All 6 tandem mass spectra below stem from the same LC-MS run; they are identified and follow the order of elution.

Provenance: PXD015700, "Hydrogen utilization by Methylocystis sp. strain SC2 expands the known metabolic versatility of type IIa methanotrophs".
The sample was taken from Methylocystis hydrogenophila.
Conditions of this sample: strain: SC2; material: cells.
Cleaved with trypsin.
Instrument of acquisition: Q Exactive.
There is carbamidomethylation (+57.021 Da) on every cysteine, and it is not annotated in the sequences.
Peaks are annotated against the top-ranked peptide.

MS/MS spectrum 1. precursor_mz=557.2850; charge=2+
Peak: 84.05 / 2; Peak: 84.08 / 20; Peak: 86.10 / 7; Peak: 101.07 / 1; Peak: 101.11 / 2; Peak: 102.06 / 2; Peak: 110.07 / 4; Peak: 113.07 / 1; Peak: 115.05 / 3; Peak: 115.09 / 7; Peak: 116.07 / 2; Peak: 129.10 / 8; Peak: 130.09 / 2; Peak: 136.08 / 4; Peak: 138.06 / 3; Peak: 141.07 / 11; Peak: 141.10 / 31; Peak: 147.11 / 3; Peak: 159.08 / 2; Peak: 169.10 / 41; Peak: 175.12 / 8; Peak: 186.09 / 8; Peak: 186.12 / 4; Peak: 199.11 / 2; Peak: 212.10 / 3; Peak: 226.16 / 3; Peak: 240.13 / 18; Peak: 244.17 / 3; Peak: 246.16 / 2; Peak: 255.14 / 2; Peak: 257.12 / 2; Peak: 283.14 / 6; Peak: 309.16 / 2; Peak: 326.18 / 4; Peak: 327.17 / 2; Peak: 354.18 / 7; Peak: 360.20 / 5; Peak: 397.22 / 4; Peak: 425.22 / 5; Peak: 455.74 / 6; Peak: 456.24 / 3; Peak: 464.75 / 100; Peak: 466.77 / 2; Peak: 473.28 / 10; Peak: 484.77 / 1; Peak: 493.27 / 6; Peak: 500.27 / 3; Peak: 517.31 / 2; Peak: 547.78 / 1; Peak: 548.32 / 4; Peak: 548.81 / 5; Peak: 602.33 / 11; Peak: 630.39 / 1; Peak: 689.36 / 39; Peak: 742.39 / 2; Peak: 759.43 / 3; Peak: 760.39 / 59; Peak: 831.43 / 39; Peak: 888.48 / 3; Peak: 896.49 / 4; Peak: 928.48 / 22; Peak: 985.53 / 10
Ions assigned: {"175.12": "y1+", "246.16": "y2+", "360.20": "y3+", "473.28": "y4+", "602.33": "y5+", "689.36": "y6+", "760.39": "y7+", "831.43": "y8+", "928.48": "y9+", "464.75": "y9++", "500.27": "y10++", "115.05": "b2+", "186.09": "b3+", "283.14": "b4+", "354.18": "b5+", "425.22": "b6+", "742.39": "y7-H2O+", "455.74": "y9-H2O++", "456.24": "y9-NH3++", "255.14": "a4+", "326.18": "a5+", "397.22": "a6+", "141.07": "internal-AS-H2O", "141.10": "internal-AP-CO", "159.08": "internal-AS", "169.10": "internal-AP", "240.13": "internal-APA", "327.17": "internal-PAAS", "84.05": "Imm-E-H2O", "86.10": "Imm-L/I", "102.06": "Imm-E"}
Peptide: GGAPAASELNAR
Certainty: 99%
Chemical formula: C45H76N16O17; Protein: Glutathione synthetase (gshB, A0ABX6EFM7); Protein positions: 237-248; Order taken from the database: none
Probable co-eluting peptide: KPEELLTQR [z=2] - b2+ 226.16, y4+ 517.31, y5+ 630.39, y7+ 888.48, y8+ 985.53

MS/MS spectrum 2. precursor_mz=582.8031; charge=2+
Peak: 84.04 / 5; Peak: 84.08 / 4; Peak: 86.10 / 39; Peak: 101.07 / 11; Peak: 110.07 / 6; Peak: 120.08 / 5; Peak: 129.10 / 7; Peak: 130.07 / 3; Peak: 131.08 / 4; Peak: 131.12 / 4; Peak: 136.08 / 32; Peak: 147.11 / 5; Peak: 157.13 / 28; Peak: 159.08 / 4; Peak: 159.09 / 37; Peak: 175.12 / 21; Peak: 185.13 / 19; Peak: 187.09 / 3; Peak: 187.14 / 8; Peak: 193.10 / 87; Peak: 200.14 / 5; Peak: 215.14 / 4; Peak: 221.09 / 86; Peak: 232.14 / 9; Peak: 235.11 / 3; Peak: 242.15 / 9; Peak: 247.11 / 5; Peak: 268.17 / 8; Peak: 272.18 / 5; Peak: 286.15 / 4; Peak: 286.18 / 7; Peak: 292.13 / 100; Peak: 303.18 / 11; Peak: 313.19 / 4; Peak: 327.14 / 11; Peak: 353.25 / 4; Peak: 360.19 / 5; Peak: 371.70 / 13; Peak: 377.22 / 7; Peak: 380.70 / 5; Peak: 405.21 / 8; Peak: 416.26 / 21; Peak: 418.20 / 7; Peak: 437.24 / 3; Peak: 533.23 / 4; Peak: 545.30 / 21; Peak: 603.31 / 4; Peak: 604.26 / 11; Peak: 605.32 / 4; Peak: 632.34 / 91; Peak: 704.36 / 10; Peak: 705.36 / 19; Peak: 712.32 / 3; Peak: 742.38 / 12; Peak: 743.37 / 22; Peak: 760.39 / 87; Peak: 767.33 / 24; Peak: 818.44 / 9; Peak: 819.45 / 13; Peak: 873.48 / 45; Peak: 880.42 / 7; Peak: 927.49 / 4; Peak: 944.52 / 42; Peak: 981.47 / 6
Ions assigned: {"175.12": "y1+", "303.18": "y2+", "416.26": "y3+", "545.30": "y4+", "632.34": "y5+", "760.39": "y6+", "380.70": "y6++", "873.48": "y7+", "437.24": "y7++", "944.52": "y8+", "221.09": "b2+", "292.13": "b3+", "405.21": "b4+", "286.15": "y2-NH3+", "742.38": "y6-H2O+", "743.37": "y6-NH3+", "371.70": "y6-H2O++", "927.49": "y8-NH3+", "193.10": "a2+", "377.22": "a4+", "157.13": "internal-AL-CO", "185.13": "internal-AL", "235.11": "internal-YA", "242.15": "internal-LQ", "313.19": "internal-ALQ", "84.04": "Imm-E-H2O", "86.10": "Imm-L/I", "101.07": "Imm-Q", "136.08": "Imm-Y"}
Peptide: GYALQSELQR
Certainty: 99%
Chemical formula: C50H81N15O17; Order taken from the database: G1-Y2

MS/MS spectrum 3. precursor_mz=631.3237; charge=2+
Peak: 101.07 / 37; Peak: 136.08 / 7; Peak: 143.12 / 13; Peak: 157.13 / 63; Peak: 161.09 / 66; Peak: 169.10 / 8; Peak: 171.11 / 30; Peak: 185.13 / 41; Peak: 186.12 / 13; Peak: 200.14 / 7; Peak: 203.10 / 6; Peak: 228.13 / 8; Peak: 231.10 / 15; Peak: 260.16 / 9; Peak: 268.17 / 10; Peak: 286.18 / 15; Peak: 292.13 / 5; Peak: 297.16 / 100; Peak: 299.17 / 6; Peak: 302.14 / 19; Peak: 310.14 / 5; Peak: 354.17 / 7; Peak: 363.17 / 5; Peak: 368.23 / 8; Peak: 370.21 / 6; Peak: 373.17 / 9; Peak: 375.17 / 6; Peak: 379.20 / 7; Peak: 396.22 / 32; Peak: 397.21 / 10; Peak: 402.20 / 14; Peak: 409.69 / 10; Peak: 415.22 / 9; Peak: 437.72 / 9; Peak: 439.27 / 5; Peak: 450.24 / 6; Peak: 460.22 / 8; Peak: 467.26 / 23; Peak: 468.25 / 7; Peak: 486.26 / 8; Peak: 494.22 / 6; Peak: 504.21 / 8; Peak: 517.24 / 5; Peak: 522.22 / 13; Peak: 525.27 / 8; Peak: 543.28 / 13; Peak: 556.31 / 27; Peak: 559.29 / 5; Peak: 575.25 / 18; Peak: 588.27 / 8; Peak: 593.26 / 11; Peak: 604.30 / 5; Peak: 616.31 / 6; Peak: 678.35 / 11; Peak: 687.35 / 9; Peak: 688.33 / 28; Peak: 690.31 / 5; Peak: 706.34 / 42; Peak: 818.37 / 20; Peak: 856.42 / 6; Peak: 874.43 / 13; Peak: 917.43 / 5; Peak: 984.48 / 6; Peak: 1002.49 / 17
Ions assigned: {"161.09": "y2+", "260.16": "y3+", "556.31": "y6+", "185.13": "b2+", "286.18": "b3+", "415.22": "b4+", "486.26": "b5+", "543.28": "b6+", "706.34": "b7+", "874.43": "b9+", "1002.49": "b10+", "370.21": "y4-H2O+", "268.17": "b3-H2O+", "397.21": "b4-H2O+", "525.27": "b6-H2O+", "688.33": "b7-H2O+", "856.42": "b9-H2O+", "984.48": "b10-H2O+", "157.13": "a2+", "678.35": "a7+", "143.12": "internal-VA-CO", "169.10": "internal-PA", "171.11": "internal-VA", "200.14": "internal-QV-CO", "203.10": "internal-TE-CO", "228.13": "internal-QV", "231.10": "internal-TE", "292.13": "internal-AGY", "297.16": "internal-PAQ", "299.17": "internal-AQV", "302.14": "internal-TEA", "396.22": "internal-PAQV", "460.22": "internal-YPAQ", "467.26": "internal-PAQVA", "101.07": "Imm-Q", "136.08": "Imm-Y"}
Peptide: AITEAGYPAQVAA
Certainty: 99%
Chemical formula: C56H88N14O19; Protein: P-type Cu(2+) transporter (LMG27198_06260, A0A9W6GRE8); Protein positions: 898-910; Order taken from the database: A1-I2, P8-A9

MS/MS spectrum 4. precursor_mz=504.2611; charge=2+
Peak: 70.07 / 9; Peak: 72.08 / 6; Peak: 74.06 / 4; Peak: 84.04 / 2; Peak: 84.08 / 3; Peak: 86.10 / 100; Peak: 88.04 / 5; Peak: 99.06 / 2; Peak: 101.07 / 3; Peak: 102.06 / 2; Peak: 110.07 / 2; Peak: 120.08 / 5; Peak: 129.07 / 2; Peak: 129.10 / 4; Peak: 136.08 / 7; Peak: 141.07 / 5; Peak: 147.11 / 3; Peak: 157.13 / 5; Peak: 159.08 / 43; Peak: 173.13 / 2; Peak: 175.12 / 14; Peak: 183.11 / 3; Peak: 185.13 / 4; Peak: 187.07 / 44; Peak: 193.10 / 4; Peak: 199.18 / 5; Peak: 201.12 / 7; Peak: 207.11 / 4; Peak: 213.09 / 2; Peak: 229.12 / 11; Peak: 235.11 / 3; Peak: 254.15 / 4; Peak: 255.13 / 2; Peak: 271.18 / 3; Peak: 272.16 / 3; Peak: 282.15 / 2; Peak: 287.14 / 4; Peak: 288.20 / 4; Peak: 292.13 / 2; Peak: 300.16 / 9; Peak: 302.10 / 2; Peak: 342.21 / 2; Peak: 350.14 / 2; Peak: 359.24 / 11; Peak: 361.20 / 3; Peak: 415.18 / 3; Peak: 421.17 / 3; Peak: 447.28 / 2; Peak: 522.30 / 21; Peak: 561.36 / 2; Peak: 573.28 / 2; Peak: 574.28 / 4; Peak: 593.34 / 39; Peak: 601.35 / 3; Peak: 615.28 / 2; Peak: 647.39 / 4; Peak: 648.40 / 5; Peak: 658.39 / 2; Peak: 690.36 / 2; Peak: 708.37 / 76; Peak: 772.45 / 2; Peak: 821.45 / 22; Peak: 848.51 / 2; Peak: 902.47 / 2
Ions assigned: {"175.12": "y1+", "288.20": "y2+", "359.24": "y3+", "522.30": "y4+", "593.34": "y5+", "708.37": "y6+", "821.45": "y7+", "187.07": "b2+", "300.16": "b3+", "415.18": "b4+", "271.18": "y2-NH3+", "342.21": "y3-NH3+", "690.36": "y6-H2O+", "282.15": "b3-H2O+", "88.04": "a1+", "159.08": "a2+", "272.16": "a3+", "157.13": "internal-AL-CO", "185.13": "internal-AL", "201.12": "internal-LD-CO", "207.11": "internal-AY-CO", "229.12": "internal-LD", "235.11": "internal-AY", "350.14": "internal-DAY", "421.17": "internal-DAYA", "86.10": "Imm-L/I", "136.08": "Imm-Y"}
Peptide: DALDAYALR
Certainty: 99%
Chemical formula: C44H70N12O15; Order taken from the database: D1-A2

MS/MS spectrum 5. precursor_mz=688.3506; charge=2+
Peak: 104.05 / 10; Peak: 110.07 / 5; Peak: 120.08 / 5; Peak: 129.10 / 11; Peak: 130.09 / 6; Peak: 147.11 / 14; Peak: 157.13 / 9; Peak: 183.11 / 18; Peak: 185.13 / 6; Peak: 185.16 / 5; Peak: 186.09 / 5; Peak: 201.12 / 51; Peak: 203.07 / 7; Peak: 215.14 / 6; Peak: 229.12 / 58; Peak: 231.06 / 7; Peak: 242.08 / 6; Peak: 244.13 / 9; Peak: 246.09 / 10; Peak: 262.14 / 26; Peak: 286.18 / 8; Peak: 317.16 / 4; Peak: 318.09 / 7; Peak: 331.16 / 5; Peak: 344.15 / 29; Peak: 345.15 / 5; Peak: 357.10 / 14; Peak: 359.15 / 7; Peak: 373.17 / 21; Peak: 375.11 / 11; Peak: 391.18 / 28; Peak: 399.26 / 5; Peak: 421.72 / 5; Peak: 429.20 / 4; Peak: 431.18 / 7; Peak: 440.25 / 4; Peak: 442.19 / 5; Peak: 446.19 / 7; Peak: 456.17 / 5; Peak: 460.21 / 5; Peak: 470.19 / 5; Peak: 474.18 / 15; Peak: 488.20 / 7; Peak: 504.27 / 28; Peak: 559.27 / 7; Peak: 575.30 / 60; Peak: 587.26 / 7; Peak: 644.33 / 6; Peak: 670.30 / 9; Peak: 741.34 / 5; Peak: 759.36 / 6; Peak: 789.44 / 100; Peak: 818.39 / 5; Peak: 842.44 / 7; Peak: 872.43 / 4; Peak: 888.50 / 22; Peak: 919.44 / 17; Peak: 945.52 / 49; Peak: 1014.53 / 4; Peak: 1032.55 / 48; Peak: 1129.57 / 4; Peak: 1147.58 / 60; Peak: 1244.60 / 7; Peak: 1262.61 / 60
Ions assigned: {"147.11": "y1+", "262.14": "y2+", "391.18": "y3+", "504.27": "y4+", "575.30": "y5+", "789.44": "y7+", "888.50": "y8+", "945.52": "y9+", "1032.55": "y10+", "1147.58": "y11+", "1262.61": "y12+", "229.12": "b2+", "344.15": "b3+", "431.18": "b4+", "488.20": "b5+", "587.26": "b6+", "872.43": "b9+", "129.10": "y1-H2O+", "130.09": "y1-NH3+", "244.13": "y2-H2O+", "373.17": "y3-H2O+", "1129.57": "y11-H2O+", "1244.60": "y12-H2O+", "470.19": "b5-H2O+", "670.30": "b7-H2O+", "201.12": "a2+", "460.21": "a5+", "559.27": "a6+", "157.13": "internal-IA-CO", "185.13": "internal-IA", "203.07": "internal-DS", "215.14": "internal-TI", "231.06": "internal-DD", "286.18": "internal-TIA", "318.09": "internal-DDS", "359.15": "internal-DSGV", "375.11": "internal-DDSG", "399.26": "internal-TIAI", "429.20": "internal-AIED"}
Peptide: IDDSGVTIAIEDK
Certainty: 99%
Chemical formula: C58H98N14O24; Protein: Cell envelope biogenesis protein LolA (F7D13_03205, A0ABX6EI54); Protein positions: 232-244; Order taken from the database: T7-I8

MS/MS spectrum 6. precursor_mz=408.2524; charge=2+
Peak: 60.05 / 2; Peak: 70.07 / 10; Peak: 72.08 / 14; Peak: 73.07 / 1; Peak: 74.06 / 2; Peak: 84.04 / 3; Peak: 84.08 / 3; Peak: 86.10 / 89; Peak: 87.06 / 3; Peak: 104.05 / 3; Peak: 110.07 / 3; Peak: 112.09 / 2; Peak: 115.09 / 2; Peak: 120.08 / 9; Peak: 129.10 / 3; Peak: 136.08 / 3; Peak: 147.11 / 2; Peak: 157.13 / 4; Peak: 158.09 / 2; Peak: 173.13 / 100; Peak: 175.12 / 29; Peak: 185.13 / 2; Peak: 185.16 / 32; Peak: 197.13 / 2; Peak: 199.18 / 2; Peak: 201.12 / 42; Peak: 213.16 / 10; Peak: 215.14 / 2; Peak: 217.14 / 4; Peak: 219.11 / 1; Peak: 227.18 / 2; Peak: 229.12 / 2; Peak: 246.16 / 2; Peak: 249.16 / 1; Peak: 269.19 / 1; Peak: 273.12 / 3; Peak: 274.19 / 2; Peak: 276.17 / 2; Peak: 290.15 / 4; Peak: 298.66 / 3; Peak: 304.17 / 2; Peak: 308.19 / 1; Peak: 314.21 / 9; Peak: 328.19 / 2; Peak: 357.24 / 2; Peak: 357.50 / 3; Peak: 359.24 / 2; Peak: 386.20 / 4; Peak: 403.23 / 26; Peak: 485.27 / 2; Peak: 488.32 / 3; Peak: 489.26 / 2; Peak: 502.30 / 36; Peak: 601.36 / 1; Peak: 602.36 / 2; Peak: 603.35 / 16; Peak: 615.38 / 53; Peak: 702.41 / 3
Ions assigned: {"175.12": "y1+", "403.23": "y3+", "502.30": "y4+", "615.38": "y5+", "308.19": "y5++", "702.41": "y6+", "201.12": "b2+", "314.21": "b3+", "158.09": "y1-NH3+", "386.20": "y3-NH3+", "485.27": "y4-NH3+", "173.13": "a2+", "185.16": "internal-LV-CO", "213.16": "internal-LV", "229.12": "internal-DI", "328.19": "internal-LVD", "60.05": "Imm-S", "72.08": "Imm-V", "86.10": "Imm-L/I", "112.09": "Imm-R-NH3"}
Peptide: ISLVDIR
Certainty: 85%
Not ruled out: ISLVIDR - 5%
Two adjacent residues could be the other way round.
Chemical formula: C36H66N10O11; Protein: DUF4258 domain-containing protein (EHO51_06095, A0A3G8M2Y7); Protein positions: 42-48; Order taken from the database: D5-I6